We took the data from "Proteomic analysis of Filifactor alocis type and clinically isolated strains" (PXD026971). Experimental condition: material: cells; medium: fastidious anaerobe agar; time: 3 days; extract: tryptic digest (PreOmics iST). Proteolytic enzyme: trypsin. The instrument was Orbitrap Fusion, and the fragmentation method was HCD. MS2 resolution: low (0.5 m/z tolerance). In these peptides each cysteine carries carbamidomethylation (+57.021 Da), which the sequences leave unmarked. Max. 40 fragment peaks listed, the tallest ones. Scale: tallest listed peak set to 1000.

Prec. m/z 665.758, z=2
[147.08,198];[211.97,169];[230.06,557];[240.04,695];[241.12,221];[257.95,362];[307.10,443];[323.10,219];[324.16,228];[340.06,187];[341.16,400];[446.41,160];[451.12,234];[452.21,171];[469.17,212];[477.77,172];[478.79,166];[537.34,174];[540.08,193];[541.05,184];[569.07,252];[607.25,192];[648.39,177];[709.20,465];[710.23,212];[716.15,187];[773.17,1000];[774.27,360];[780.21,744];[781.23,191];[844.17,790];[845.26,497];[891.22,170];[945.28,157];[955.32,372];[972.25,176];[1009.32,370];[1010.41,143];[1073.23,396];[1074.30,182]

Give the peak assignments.
m/z 147.08: y1 +K
m/z 307.10: y2 +C
m/z 569.07: y4 +M[+15.9949]D
m/z 716.15: y5 +M[+15.9949]
m/z 773.17: y6 +G
m/z 844.17: y7 +A
m/z 972.25: y8 +Q
m/z 1073.23: y9 +T
m/z 537.34: y9++
m/z 257.95: b2 +EQ
m/z 477.77: y8-H2O++
m/z 240.04: b2-H2O
m/z 469.17: b4-H2O
m/z 540.08: b5-H2O
m/z 891.22: b8-H2O
m/z 230.06: a2
m/z 774.27: y6 isotope
m/z 845.26: y7 isotope
m/z 1074.30: y9 isotope

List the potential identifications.
EQTQAGM[+15.9949]M[+15.9949]DCK
P(correct): 0.99

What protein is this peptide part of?
Elongation factor Ts (tsf, D6GRY0), residues 13 to 23.

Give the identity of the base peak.
m/z 773.17 is labelled y6, which refers to the last 6 residues (GMMDCK), charge 1+.